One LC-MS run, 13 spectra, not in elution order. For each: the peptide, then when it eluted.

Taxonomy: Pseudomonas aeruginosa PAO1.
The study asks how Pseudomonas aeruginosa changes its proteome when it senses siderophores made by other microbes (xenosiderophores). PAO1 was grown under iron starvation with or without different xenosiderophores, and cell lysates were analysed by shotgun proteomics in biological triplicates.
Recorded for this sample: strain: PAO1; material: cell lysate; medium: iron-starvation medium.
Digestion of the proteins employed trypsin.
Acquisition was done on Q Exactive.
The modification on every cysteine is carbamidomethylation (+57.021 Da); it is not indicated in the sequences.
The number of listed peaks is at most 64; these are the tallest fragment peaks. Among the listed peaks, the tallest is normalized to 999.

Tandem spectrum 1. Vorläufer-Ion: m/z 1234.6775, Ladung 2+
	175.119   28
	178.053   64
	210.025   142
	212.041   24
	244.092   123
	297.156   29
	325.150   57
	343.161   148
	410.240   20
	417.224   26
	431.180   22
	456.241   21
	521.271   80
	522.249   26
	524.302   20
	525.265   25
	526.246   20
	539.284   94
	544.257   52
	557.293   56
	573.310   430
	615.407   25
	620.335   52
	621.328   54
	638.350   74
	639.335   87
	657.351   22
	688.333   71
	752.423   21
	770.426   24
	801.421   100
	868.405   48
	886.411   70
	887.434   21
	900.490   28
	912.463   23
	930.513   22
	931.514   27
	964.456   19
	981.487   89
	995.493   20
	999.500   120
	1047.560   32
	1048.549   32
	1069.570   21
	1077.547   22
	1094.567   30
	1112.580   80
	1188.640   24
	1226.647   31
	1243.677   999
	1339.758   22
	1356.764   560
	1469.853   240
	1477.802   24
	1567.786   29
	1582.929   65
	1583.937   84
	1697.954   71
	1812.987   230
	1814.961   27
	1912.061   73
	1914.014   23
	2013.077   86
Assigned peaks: 175.119 (y1), 417.224 (y3), 573.310 (y5), 688.333 (y6), 801.421 (y7), 900.490 (y8), 1047.560 (y9), 1243.677 (y11), 1356.764 (y12), 1469.853 (y13), 1582.929 (y14), 1697.954 (y15), 1812.987 (y16), 1912.061 (y17), 2013.077 (y18), 244.092 (b2), 343.161 (b3), 456.241 (b4), 557.293 (b5), 886.411 (b8), 999.500 (b9), 1112.580 (b10), 1226.647 (y11-NH3), 325.150 (b3-H2O), 539.284 (b5-H2O), 638.350 (b6-H2O), 639.335 (b6-NH3), 868.405 (b8-H2O), 981.487 (b9-H2O), 1094.567 (b10-H2O), 431.180 (internal TVDD), 1583.937 (y14 13C)
Best hit: ENVLTVDDLILPVFVLDGVNQR (confidence 99%)
Recorded at 131.3 min

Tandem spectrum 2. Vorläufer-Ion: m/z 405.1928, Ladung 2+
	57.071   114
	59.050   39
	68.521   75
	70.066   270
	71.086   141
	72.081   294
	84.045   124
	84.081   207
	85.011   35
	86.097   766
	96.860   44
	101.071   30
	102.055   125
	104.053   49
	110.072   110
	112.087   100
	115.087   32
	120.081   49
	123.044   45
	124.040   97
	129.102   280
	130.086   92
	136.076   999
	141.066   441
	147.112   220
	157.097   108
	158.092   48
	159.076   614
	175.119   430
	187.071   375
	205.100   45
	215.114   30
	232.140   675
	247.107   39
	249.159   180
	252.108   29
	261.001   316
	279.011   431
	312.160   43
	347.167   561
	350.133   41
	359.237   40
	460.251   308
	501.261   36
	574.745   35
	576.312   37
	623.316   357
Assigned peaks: 175.119 (y1), 232.140 (y2), 347.167 (y3), 460.251 (y4), 623.316 (y5), 312.160 (y5(2+)), 187.071 (b2), 350.133 (b3), 158.092 (y1-NH3), 215.114 (y2-NH3), 159.076 (a2), 84.045 (imm E-H2O), 86.097 (imm L/I), 102.055 (imm E), 112.087 (imm R-NH3), 136.076 (imm Y)
Best hit: GEYLDGR (confidence 99%)
Recorded at 41.6 min

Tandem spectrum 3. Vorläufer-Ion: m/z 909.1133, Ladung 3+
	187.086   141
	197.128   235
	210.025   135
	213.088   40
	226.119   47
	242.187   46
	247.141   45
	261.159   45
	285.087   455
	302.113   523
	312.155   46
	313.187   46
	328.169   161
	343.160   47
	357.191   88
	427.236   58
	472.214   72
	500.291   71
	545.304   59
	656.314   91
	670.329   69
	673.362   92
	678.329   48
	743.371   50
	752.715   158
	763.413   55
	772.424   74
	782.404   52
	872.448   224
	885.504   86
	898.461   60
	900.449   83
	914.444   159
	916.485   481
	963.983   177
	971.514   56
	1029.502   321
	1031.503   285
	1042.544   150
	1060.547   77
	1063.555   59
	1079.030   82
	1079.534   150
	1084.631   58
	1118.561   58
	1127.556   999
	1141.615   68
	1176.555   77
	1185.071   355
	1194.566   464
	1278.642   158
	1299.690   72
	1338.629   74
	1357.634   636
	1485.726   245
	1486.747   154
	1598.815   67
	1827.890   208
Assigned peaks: 545.304 (y4), 673.362 (y5), 772.424 (y6), 916.485 (y8), 1031.503 (y9), 1194.566 (y10), 1357.634 (y11), 1485.726 (y12), 743.371 (y12(2+)), 1598.815 (y13), 1827.890 (y15), 914.444 (y15(2+)), 963.983 (y16(2+)), 1029.502 (y17(2+)), 1079.030 (y18(2+)), 1127.556 (y19(2+)), 1185.071 (y20(2+)), 357.191 (b3), 472.214 (b4), 898.461 (b8), 1176.555 (y10-H2O), 670.329 (y11-H2O(2+)), 1118.561 (y19-H2O(2+)), 197.128 (internal PV), 213.088 (internal DP), 242.187 (internal LK), 302.113 (internal WD), 312.155 (internal DPV), 328.169 (internal PVM), 343.160 (internal NDL), 427.236 (internal PVMV), 1079.534 (y18(2+) 13C)
Best hit: GLWDPVMVNDLKYYDGSVQQIER (confidence 99%)
Recorded at 124.9 min

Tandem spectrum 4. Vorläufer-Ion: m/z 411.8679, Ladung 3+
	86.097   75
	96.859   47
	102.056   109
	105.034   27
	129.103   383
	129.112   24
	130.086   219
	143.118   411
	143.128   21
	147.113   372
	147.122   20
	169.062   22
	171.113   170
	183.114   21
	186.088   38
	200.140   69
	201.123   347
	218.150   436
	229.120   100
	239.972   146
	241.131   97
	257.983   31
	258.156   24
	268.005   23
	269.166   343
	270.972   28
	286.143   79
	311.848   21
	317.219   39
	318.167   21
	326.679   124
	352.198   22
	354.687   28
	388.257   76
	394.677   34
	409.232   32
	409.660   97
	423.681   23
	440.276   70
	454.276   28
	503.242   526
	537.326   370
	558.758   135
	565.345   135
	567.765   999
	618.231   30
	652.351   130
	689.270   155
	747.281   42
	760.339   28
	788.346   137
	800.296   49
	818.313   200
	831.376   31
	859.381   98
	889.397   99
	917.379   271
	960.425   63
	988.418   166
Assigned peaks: 147.113 (y1), 218.150 (y2), 317.219 (y3), 388.257 (y4), 503.242 (y9(2+)), 567.765 (y10(2+)), 229.120 (b2), 286.143 (b3), 423.681 (b7(2+)), 917.379 (b8), 129.103 (y1-H2O), 130.086 (y1-NH3), 200.140 (y2-H2O), 558.758 (y10-H2O(2+)), 201.123 (a2), 143.118 (internal AV-CO), 171.113 (internal AV), 102.056 (imm E), 129.112 (imm R)
Best hit: VEGRDCEAVAK (confidence 99%)
Recorded at 25.4 min

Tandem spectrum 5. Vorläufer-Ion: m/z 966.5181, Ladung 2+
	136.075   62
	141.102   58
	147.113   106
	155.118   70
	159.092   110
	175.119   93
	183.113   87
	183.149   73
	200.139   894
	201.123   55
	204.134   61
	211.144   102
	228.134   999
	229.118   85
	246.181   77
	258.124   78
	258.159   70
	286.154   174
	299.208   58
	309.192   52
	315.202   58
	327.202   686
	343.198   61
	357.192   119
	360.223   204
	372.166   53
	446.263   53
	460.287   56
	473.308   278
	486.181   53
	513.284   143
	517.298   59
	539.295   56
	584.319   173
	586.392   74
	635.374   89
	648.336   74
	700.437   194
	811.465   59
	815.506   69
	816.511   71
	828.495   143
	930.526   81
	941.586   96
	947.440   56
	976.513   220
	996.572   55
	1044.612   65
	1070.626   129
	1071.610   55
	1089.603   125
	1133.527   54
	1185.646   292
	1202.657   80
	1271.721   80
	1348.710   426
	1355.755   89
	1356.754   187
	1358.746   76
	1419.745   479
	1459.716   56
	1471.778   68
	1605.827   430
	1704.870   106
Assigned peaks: 147.113 (y1), 246.181 (y2), 360.223 (y3), 473.308 (y4), 586.392 (y5), 700.437 (y6), 828.495 (y7), 941.586 (y8), 1070.626 (y9), 1185.646 (y10), 1348.710 (y11), 1419.745 (y12), 1605.827 (y13), 228.134 (b2), 327.202 (b3), 513.284 (b4), 584.319 (b5), 1459.716 (b12), 343.198 (y3-NH3), 811.465 (y7-NH3), 309.192 (b3-H2O), 200.139 (a2), 299.208 (a3), 258.124 (internal WA), 258.159 (internal VW-CO), 286.154 (internal VW), 357.192 (internal VWA), 136.075 (imm Y), 159.092 (imm W)
Best hit: NIVWAYDELQNILNVK (confidence 99%)
Recorded at 131.2 min

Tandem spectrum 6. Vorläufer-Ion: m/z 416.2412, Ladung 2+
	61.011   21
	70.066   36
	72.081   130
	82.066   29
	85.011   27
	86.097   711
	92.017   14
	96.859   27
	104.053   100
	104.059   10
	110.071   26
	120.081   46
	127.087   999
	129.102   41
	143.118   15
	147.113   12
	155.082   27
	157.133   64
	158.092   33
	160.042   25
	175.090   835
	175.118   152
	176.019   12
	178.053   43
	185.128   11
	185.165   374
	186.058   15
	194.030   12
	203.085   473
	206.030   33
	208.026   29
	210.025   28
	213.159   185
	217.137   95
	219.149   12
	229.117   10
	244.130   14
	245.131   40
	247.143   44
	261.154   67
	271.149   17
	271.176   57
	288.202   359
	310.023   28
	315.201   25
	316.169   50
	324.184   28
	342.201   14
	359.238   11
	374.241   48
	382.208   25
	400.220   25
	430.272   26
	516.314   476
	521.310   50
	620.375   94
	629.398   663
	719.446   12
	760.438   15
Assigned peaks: 175.118 (y1), 288.202 (y2), 516.314 (y4), 629.398 (y5), 315.201 (y5(2+)), 760.438 (y6), 203.085 (b2), 316.169 (b3), 158.092 (y1-NH3), 271.176 (y2-NH3), 400.220 (y3-NH3), 175.090 (a2), 185.165 (internal LV-CO), 213.159 (internal LV), 217.137 (internal ML-CO), 229.117 (internal VE), 245.131 (internal ML), 342.201 (internal LVE), 72.081 (imm V), 86.097 (imm L/I), 104.053 (imm M)
Best hit: AMLVELR (confidence 99%)
Recorded at 78.5 min

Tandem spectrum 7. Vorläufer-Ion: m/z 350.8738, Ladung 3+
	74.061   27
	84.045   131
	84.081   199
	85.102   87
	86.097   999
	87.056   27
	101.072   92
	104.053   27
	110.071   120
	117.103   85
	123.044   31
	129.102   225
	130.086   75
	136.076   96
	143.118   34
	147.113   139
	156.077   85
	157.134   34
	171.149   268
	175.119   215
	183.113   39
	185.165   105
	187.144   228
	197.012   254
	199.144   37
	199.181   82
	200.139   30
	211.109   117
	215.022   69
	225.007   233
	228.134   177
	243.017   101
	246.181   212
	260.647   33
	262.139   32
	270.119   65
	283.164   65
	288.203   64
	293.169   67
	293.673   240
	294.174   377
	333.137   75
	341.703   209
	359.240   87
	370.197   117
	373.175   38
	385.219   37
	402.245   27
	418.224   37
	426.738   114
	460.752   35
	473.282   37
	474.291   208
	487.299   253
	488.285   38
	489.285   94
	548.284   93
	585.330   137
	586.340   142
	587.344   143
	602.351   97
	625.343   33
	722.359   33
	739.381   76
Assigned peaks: 156.077 (y1), 270.119 (y2), 625.343 (y5), 739.381 (y6), 370.197 (y6(2+)), 426.738 (y7(2+)), 199.144 (b2), 722.359 (y6-NH3), 418.224 (y7-NH3(2+)), 171.149 (a2), 84.081 (imm K-NH3), 86.097 (imm L/I), 87.056 (imm N), 110.071 (imm H)
Best hit: VVLNNLKNH (confidence 99%)
Recorded at 44.9 min

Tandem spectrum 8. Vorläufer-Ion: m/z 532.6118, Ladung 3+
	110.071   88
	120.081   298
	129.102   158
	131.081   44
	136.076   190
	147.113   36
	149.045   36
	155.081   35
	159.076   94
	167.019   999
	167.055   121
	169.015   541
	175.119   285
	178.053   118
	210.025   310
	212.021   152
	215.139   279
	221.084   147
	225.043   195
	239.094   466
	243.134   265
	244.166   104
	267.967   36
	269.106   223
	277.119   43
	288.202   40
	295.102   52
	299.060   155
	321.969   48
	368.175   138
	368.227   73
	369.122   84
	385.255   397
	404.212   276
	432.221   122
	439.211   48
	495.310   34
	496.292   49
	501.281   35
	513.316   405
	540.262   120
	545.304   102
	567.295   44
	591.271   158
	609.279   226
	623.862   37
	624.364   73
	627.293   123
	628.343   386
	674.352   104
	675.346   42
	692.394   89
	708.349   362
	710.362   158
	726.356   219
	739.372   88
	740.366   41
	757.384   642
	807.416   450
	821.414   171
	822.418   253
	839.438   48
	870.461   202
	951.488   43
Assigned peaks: 175.119 (y1), 288.202 (y2), 385.255 (y3), 513.316 (y4), 628.343 (y5), 757.384 (y6), 870.461 (y7), 269.106 (b2), 368.175 (b3), 439.211 (b4), 540.262 (b5), 627.293 (b6), 726.356 (b7), 839.438 (b8), 368.227 (y3-NH3), 496.292 (y4-NH3), 739.372 (y6-H2O), 740.366 (y6-NH3), 609.279 (b6-H2O), 708.349 (b7-H2O), 110.071 (imm H)
Best hit: MHVATSVIEDQPLR (confidence 99%)
Recorded at 89.1 min

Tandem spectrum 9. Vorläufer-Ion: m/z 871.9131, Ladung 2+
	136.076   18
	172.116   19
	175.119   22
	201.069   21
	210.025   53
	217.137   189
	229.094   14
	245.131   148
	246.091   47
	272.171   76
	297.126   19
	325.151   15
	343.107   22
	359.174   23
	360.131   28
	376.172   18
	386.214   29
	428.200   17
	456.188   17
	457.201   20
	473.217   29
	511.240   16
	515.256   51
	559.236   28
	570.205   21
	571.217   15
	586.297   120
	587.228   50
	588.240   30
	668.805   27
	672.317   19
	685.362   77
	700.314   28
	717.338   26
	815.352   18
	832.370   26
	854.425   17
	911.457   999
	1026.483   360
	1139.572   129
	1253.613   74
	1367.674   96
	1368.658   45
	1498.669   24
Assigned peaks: 175.119 (y1), 272.171 (y2), 386.214 (y3), 515.256 (y4), 586.297 (y5), 685.362 (y6), 911.457 (y8), 1026.483 (y9), 1139.572 (y10), 1253.613 (y11), 245.131 (b2), 376.172 (b3), 717.338 (b6), 832.370 (b7), 587.228 (b5-NH3), 700.314 (b6-NH3), 217.137 (a2), 229.094 (internal NN), 246.091 (internal MN), 359.174 (internal LMN), 360.131 (internal MNN), 457.201 (internal NNLD), 473.217 (internal LMNN)
Best hit: MLMNNLDPEVAENPR (confidence 99%)
Recorded at 93.5 min

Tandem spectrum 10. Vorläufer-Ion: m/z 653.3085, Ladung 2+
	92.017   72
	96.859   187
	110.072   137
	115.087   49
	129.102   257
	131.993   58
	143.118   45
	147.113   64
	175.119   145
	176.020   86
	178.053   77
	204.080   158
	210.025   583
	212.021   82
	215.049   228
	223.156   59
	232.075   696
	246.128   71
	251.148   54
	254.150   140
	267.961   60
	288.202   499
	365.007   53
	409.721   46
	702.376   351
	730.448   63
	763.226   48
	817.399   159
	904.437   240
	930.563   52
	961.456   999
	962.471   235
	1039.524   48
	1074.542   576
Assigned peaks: 175.119 (y1), 288.202 (y2), 702.376 (y6), 817.399 (y7), 904.437 (y8), 961.456 (y9), 1074.542 (y10), 232.075 (b2), 204.080 (a2)
Best hit: ACLGSDGELDLR (confidence 99%)
Recorded at 80.6 min

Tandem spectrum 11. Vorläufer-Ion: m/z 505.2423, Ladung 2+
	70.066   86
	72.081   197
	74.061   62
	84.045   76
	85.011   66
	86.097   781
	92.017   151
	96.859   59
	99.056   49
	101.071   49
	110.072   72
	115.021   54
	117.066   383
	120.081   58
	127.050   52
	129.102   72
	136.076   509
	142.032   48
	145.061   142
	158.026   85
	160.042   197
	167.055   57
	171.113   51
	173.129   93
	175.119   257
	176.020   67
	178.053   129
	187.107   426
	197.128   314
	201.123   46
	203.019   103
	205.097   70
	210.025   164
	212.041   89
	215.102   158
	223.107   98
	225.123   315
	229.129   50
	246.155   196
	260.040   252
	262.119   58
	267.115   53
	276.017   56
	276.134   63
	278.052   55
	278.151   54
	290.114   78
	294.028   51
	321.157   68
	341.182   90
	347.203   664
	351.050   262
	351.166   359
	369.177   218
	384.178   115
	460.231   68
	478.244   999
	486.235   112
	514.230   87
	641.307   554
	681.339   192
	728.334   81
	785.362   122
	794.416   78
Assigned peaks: 175.119 (y1), 246.155 (y2), 347.203 (y3), 478.244 (y4), 641.307 (y5), 321.157 (y5(2+)), 728.334 (y6), 785.362 (y7), 225.123 (b2), 369.177 (b4), 229.129 (y2-NH3), 460.231 (y4-H2O), 384.178 (y7-H2O(2+)), 351.166 (b4-H2O), 514.230 (b5-H2O), 84.045 (a1), 197.128 (a2), 341.182 (a4), 117.066 (internal GS-CO), 127.050 (internal GS-H2O), 145.061 (internal GS), 171.113 (internal LG), 74.061 (imm T), 86.097 (imm L/I), 101.071 (imm Q), 136.076 (imm Y)
Best hit: (-17.03)-QLGSYMTAR (confidence 99%)
Recorded at 93.3 min

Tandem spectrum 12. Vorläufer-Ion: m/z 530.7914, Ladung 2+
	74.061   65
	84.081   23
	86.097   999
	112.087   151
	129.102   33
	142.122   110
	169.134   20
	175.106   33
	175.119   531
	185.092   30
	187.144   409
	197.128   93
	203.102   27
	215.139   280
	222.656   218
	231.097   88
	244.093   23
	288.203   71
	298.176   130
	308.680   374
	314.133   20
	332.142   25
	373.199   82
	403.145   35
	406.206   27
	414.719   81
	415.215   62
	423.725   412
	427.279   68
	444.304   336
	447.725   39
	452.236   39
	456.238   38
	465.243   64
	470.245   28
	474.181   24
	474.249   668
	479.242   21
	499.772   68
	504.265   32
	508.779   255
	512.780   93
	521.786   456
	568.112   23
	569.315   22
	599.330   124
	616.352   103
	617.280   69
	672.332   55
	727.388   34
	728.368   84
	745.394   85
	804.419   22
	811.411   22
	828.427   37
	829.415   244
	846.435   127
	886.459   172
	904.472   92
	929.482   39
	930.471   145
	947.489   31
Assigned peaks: 175.119 (y1), 444.304 (y3), 616.352 (y5), 308.680 (y5(2+)), 745.394 (y6), 373.199 (y6(2+)), 846.435 (y7), 423.725 (y7(2+)), 947.489 (y8), 474.249 (y8(2+)), 215.139 (b2), 617.280 (b6), 886.459 (b8), 427.279 (y3-NH3), 599.330 (y5-NH3), 727.388 (y6-H2O), 728.368 (y6-NH3), 828.427 (y7-H2O), 829.415 (y7-NH3), 414.719 (y7-H2O(2+)), 415.215 (y7-NH3(2+)), 929.482 (y8-H2O), 930.471 (y8-NH3), 465.243 (y8-H2O(2+)), 197.128 (b2-H2O), 298.176 (b3-H2O), 187.144 (a2), 521.786 (parent-H2O(2+)), 185.092 (internal TT-H2O), 203.102 (internal TT), 231.097 (internal TE), 403.145 (internal TEGD), 74.061 (imm T), 86.097 (imm L/I), 112.087 (imm R-NH3)
Best hit: ITTEGDLRR (confidence 98%)
Recorded at 38.5 min

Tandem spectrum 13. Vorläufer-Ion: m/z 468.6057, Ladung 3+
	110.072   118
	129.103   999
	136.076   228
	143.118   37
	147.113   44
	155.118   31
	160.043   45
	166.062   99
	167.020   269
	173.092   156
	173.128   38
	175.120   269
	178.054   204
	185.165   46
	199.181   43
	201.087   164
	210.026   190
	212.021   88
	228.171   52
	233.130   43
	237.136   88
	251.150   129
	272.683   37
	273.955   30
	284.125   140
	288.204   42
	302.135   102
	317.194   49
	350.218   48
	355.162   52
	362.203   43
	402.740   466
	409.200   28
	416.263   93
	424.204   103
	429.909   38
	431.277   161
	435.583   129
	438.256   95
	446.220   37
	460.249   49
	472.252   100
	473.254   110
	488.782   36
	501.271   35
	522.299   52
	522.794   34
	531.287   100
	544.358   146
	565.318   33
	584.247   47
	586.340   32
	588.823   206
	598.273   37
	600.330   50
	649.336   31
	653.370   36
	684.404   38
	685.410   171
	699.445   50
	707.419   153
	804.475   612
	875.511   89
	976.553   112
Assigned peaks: 175.120 (y1), 431.277 (y3), 544.358 (y4), 272.683 (y4(2+)), 707.419 (y5), 804.475 (y6), 402.740 (y6(2+)), 875.511 (y7), 438.256 (y7(2+)), 976.553 (y8), 488.782 (y8(2+)), 588.823 (y10(2+)), 435.583 (y11(3+)), 228.171 (b2), 600.330 (b6), 284.125 (internal AET-H2O), 302.135 (internal AET), 136.076 (imm Y)
Best hit: VKAETAPYLQKR (confidence 99%)
Recorded at 61.2 min